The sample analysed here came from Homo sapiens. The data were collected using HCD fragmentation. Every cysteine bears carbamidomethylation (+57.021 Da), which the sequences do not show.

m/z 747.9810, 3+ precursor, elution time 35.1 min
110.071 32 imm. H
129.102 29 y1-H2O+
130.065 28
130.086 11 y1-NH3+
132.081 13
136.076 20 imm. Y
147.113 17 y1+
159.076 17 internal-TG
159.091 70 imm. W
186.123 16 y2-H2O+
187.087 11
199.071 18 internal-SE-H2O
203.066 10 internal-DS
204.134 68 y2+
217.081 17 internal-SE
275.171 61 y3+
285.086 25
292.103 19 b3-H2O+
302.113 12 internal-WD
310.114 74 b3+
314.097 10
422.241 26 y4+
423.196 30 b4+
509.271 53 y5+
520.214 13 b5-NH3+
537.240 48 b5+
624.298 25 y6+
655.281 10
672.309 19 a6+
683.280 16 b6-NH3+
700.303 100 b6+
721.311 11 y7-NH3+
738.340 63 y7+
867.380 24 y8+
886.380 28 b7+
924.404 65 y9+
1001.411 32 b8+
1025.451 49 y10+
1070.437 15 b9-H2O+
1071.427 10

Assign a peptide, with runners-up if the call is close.
DGHINYWDSETGENDSFAGK, 0.99

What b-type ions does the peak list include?
b3, b4, b5, b6, b7 and b8.

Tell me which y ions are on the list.
y1, y2, y3, y4, y5, y6, y7, y8, y9 and y10.